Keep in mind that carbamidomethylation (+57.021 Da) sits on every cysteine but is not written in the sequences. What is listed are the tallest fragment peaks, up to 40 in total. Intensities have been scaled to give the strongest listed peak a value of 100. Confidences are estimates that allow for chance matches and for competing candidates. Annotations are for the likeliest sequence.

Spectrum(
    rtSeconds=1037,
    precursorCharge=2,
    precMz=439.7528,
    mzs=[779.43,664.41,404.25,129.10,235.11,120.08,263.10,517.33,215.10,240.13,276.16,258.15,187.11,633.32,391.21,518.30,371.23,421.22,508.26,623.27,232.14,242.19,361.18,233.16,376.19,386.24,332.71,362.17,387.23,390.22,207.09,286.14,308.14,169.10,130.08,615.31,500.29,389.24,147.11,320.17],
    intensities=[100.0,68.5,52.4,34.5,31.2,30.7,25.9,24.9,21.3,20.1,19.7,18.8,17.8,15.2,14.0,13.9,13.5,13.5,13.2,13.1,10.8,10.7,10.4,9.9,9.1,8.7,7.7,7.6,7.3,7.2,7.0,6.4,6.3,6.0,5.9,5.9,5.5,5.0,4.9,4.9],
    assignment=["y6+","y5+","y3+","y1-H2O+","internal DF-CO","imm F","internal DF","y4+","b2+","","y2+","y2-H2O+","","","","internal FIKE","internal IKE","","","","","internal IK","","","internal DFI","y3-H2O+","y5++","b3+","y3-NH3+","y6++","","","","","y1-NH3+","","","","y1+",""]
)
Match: VDFIKEK
Reliability: very strong, 99%
Lower-ranked matches: none in contention
Formula: C41H67N9O12
Error: +0.1 ppm
Backbone bonds with an ion: 6 of 6
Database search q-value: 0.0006
Measured neutral mass: 877.491 Da

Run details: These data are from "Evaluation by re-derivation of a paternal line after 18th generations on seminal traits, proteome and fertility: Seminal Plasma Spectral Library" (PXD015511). The sample was sourced from Oryctolagus cuniculus. Conditions of this sample: strain: paternal line R; material: seminal plasma; extract: 1D SDS-PAGE gel slices, in-gel trypsin digest. Digest: trypsin. Analysis was carried out on TripleTOF 5600.